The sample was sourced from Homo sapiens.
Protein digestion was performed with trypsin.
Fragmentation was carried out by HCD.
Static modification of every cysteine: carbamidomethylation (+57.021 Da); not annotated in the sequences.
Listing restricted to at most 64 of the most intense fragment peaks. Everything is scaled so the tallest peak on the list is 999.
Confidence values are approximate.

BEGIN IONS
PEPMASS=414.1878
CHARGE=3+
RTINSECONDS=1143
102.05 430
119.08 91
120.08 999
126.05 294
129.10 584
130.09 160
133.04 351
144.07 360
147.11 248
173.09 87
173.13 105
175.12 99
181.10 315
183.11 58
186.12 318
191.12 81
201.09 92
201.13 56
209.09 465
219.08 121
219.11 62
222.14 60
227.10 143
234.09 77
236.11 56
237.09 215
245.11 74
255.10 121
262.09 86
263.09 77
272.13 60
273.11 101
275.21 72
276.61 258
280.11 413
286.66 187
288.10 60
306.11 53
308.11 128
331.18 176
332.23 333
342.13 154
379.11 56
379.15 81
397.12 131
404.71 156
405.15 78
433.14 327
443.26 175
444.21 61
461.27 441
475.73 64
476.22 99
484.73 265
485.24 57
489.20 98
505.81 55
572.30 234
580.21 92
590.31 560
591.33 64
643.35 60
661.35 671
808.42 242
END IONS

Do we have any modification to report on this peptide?
Yes. To report: acetylation on the N-terminus.

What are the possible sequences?
(ac)-ETCFAEEGKK
Est. probability: 0.99
Close rivals: nothing close

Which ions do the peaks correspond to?
147.11: y1
275.21: y2
332.23: y3
461.27: y4
590.31: y5
661.35: y6
331.18: y6^2+
808.42: y7
404.71: y7^2+
484.73: y8^2+
273.11: b2
433.14: b3
580.21: b4
129.10: y1-18
130.09: y1-17
443.26: y4-18
222.14: y4-18^2+
572.30: y5-18
286.66: y5-18^2+
475.73: y8-18^2+
476.22: y8-17^2+
255.10: b2-18
144.07: a1
245.11: a2
405.15: a3
173.09: internal-AE-28
186.12: internal-GK
191.12: internal-FA-28
201.09: internal-AE
219.11: internal-FA
234.09: internal-TC-28
262.09: internal-TC
280.11: internal-CF-28
308.11: internal-CF
102.05: Imm-E
120.08: Imm-F
133.04: Imm-C(cam)

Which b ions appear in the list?
b2, b3 and b4.

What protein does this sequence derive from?
Albumin (ALB, P02768), residues 589 to 598.

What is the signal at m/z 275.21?
mz=275.21; ion=y2; description=the last 2 residues (KK), charge 1+

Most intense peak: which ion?
The ion Imm-F accounts for m/z 120.08: the immonium ion of phenylalanine.